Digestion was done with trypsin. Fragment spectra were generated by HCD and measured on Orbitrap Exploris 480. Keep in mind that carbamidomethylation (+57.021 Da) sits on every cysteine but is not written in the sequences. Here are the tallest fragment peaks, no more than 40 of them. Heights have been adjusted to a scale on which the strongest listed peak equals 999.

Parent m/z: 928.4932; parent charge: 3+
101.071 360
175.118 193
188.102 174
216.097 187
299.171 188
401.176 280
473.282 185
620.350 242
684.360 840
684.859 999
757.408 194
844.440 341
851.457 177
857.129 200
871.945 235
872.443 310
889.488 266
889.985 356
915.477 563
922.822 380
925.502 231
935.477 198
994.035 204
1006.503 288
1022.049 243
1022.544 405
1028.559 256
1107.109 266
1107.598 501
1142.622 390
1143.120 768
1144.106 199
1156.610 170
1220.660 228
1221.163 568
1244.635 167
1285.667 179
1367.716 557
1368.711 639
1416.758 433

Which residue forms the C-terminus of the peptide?
Arginine, R.

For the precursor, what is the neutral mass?
First m/z − 1.00728, then × 3: 2782.458 Da.

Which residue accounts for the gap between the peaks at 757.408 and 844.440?
Spacing 87.032 -> serine (S), residue mass 87.032.

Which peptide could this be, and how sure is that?
NTQGVAGLGHAPISLPNQLASHFGLQR (99%)

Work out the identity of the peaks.
y1 175.12, y4 473.28, y5 620.35, y6 757.41, y7 844.44, y8 915.48, y9 1028.56, y10 1156.61, y12 1367.72, y12^2 684.36, y16^2 889.49, y19^2 1022.05, y22^2 1142.62, y24^2 1220.66, b2 216.10, b4 401.18, b11 1006.50, b15 1416.76, b14-H2O 1285.67, a2 188.10, prec-NH3^3 922.82, GLQ internal 299.17, imm(Q) 101.07, y12^2 M+1 684.86, y16^2 M+1 889.99, y19^2 M+1 1022.54, y22^2 M+1 1143.12, y24^2 M+1 1221.16, y12 M+1 1368.71

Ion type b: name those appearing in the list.
b2, b4, b11 and b15.

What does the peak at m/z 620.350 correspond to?
The ion y5 gives the peak at m/z 620.350; it corresponds to the last 5 residues (FGLQR), charge 1+.